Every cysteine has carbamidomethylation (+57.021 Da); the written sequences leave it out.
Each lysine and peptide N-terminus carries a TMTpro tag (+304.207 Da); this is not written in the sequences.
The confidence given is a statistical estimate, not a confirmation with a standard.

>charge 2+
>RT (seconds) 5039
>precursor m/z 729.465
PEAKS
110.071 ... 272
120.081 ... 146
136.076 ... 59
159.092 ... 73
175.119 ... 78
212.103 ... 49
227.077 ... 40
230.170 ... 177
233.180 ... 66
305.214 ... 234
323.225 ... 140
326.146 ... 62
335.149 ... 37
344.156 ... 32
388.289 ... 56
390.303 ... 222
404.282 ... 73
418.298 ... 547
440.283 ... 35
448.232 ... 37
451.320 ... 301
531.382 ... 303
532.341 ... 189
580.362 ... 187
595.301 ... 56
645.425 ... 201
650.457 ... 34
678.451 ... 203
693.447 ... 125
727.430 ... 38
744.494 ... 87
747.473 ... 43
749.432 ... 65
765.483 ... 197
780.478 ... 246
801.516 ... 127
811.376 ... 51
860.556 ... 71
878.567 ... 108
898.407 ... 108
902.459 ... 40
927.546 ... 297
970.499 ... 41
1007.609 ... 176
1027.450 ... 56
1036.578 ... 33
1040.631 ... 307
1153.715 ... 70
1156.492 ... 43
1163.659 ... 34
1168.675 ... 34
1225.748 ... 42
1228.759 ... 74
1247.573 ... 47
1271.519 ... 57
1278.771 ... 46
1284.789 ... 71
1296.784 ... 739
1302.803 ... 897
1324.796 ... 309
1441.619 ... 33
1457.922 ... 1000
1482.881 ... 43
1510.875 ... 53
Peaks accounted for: {"451.32": "y1+ +K", "580.36": "y2+ +E", "693.45": "y3+ +L", "780.48": "y4+ +S", "927.55": "y5+ +F", "1040.63": "y6+ +I", "418.30": "b1+ +I", "531.38": "b2+ +I", "678.45": "b3+ +F", "765.48": "b4+ +S", "878.57": "b5+ +L", "1007.61": "b6+ +E", "747.47": "b4-H2O+", "860.56": "b5-H2O+", "390.30": "a1+", "650.46": "a3+", "1457.92": "precursor+", "120.08": "imm. F", "305.21": "cleaved tag"}
ID: IIFSLEK [0.99]
Matched intensity: 49%
Bonds covered: 6 of 6
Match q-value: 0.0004
Protein: Janus kinase and microtubule interacting protein 2 (Jakmip2, A0A0G2JT21)
Location: 219-225
Organism: Rattus norvegicus
Measured neutral mass: 1456.915 Da
Apparently also in the isolation window: VQLVGLDEESSEFICR/3 at m/z 729.04, with y1+ 175.12, y2+ 335.15, y3+ 448.23, b2+ 532.34, y4+ 595.30, b3+ 645.43, b4+ 744.49, b5+ 801.52, y6+ 811.38, y7+ 898.41, y8+ 1027.45, y9+ 1156.49, y10+ 1271.52, y12+ 1441.62

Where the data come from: Sample species: Rattus norvegicus. The sample: material: hippocampus; time: young adult (8 weeks old at start); tmt mix: ethanol gavage and water gavage rats; fraction: 20. For digestion, trypsin was used. Spectra were acquired on Q Exactive HF.